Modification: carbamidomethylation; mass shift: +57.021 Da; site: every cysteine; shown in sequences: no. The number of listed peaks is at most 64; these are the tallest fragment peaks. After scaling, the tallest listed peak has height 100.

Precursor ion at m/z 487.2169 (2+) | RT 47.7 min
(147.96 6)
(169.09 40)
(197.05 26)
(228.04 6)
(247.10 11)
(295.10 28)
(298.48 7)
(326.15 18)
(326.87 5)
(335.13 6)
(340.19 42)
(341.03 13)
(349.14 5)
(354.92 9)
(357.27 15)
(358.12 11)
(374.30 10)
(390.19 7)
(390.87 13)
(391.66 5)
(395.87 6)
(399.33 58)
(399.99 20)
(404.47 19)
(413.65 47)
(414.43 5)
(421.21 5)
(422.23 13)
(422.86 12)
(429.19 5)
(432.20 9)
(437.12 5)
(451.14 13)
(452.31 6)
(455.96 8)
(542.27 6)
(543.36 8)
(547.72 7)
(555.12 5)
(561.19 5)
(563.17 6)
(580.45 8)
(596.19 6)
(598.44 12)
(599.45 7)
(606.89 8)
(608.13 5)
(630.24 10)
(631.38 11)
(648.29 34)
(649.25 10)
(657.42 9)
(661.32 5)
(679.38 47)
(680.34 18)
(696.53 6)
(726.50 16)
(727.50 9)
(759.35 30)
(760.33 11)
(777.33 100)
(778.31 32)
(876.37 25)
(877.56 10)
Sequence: PVESEHFE
Conf.: firm, 99%
Intensity explained: 57% | Cleavages seen: 7 of 7 | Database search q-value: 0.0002 | From protein: Homocysteine synthase (met17, O13326) | Precursor neutral mass: 972.419 Da | Residues the ladder does not order: none
Interpreted peaks: y(1) (147.96) | a(2) (169.09) | b(2) (197.05) | y(2) (295.10) | b(3) (326.15) | b(6)^2+ (340.19) | b(7)^2+ (413.65) | y(3) (432.20) | b(5) (542.27) | y(4) (561.19) | y(5)-H2O (630.24) | y(5) (648.29) | y(5) 13C (649.25) | b(6)-H2O (661.32) | b(6) (679.38) | b(6) 13C (680.34) | y(6)-H2O (759.35) | y(6)-H2O 13C (760.33) | y(6) (777.33) | y(6) 13C (778.31) | y(7) (876.37) | y(7) 13C (877.56)

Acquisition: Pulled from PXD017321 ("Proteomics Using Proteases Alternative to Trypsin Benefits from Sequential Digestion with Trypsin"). Organism: Schizosaccharomyces pombe OY26. The sample: strain: oy26; material: whole cell lysate; extract: in-gel digest with GluC. Cleavage enzyme: Glu-C. Instrument: LTQ Orbitrap Elite (fragmentation by CID). Low-resolution MS/MS; allow 0.5 m/z on fragment masses.